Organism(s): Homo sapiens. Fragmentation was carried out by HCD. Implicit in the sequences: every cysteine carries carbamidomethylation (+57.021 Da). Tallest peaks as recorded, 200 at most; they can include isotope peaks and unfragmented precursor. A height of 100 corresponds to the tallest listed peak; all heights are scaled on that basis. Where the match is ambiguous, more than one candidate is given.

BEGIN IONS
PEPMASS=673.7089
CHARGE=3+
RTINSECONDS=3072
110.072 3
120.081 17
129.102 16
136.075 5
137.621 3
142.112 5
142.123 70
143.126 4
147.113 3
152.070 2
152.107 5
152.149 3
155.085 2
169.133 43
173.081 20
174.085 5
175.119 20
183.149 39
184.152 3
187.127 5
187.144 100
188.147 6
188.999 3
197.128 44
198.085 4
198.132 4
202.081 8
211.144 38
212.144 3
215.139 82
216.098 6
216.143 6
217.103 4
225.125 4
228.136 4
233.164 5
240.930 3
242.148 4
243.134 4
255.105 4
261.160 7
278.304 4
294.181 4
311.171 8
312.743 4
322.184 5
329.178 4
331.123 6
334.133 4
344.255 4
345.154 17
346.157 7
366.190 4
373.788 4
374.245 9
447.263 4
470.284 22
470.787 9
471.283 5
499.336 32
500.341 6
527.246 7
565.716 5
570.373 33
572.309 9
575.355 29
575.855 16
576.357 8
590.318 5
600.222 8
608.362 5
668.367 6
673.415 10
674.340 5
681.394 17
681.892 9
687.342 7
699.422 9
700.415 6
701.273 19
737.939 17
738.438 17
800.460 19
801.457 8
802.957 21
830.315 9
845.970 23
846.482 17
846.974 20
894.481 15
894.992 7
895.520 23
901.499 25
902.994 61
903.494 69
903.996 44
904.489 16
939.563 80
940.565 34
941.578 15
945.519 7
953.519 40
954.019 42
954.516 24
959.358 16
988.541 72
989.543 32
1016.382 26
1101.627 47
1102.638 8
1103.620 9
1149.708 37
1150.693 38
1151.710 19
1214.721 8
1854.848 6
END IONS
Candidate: ITNSELFILSTTEAPVKR
Conf.: 99%
Next best: none
Theoretical neutral mass: 2018.1048 Da | Mass error: +0.0 ppm | Explained intensity: 52% | Source protein: RNA-binding protein FXR2 (FXR2, P51116) | Position in protein: 173-190 | Species: Homo sapiens
Labelled peaks: 120.081 F immonium; 175.119 y(1); 187.144 a(2); 188.147 a(2) isotope; 197.128 b(2)-H2O; 198.085 internal TN-H2O; 198.132 b(2)-H2O isotope; 202.081 internal NS; 215.139 b(2); 216.098 internal TN; 216.143 b(2) isotope; 225.125 internal EL-H2O; 233.164 internal LF-CO; 243.134 internal EL; 261.160 internal LF; 311.171 b(3)-H2O; 329.178 b(3); 331.123 internal NSE; 374.245 internal LFI; 499.336 y(4); 500.341 y(4) isotope; 527.246 b(5)-H2O; 570.373 y(5); 681.394 y(12)++; 681.892 y(12)++ isotope; 699.422 y(6); 737.939 y(13)++; 738.438 y(13)++ isotope; 800.460 y(7); 801.457 y(7) isotope; 845.970 y(15)++; 894.481 y(16)-NH3++; 901.499 y(8); 902.994 y(16)++; 903.494 y(16)++ isotope; 903.996 y(16)++ 2nd isotope; 953.519 y(17)++; 954.019 y(17)++ isotope; 954.516 y(17)++ 2nd isotope; 988.541 y(9); 989.543 y(9) isotope; 1101.627 y(10); 1102.638 y(10) isotope; 1214.721 y(11)